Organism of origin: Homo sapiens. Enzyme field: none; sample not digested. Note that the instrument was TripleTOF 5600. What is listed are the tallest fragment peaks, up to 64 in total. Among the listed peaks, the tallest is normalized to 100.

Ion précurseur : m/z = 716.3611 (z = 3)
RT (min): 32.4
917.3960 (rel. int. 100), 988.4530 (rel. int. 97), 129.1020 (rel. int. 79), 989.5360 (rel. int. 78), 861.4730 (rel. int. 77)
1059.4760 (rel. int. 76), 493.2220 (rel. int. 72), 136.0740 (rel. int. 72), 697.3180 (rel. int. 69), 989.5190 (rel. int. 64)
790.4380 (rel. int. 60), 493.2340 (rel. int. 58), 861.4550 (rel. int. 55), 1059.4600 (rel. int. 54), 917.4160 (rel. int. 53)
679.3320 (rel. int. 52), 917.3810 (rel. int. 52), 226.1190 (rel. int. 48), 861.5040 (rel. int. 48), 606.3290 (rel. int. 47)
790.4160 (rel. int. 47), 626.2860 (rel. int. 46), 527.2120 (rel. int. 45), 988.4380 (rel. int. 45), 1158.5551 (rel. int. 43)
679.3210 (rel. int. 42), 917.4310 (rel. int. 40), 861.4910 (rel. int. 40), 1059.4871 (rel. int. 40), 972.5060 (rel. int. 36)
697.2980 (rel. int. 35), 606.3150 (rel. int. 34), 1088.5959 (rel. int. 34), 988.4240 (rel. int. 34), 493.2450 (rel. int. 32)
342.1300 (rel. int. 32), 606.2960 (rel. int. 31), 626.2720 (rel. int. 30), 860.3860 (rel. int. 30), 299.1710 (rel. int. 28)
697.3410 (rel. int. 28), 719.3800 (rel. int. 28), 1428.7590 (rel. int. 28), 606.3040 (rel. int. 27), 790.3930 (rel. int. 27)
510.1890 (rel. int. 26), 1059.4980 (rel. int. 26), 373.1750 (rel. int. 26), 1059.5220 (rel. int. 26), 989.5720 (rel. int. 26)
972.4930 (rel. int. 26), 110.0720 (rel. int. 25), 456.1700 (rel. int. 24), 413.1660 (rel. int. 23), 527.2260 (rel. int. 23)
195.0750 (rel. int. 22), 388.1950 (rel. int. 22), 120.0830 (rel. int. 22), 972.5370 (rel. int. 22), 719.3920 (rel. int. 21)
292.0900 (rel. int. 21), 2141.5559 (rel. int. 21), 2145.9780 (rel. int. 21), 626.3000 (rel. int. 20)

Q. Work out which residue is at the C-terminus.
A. S (serine).

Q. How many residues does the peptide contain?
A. It has 22 residues.

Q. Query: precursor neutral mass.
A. (m/z − 1.00728) × 3 = 2146.061 Da.

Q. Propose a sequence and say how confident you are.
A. {"NPDEAVAYGAAVQAAILSGDKS": "99%"}

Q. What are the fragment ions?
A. immonium Y 136.0740, b2-NH3 195.0750, int AVQ 299.1710, int PDE 342.1300, int LSGD 373.1750, y4-H2O 388.1950, int PDEA 413.1660, b4 456.1700, y5 493.2220, b5-NH3 510.1890, b5 527.2120, y6 606.3040, b6 626.2720, b7-H2O 679.3210, b7 697.3180, y7 719.3920, y8 790.4380, b8 860.3860, y9 861.4730, b9 917.3960, y10-NH3 972.5060, b10 988.4380, y10 989.5190, b11 1059.4760, y11 1088.5959, b12 1158.5551

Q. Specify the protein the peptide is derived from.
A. Heat shock cognate 71 kDa protein (HSPA8, P11142), residues 364 to 385.

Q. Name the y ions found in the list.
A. y5, y6, y7, y8, y9, y10 and y11.

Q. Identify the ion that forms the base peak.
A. m/z 917.3960 is identified as b9, representing the first 9 residues (NPDEAVAYG), charge 1+.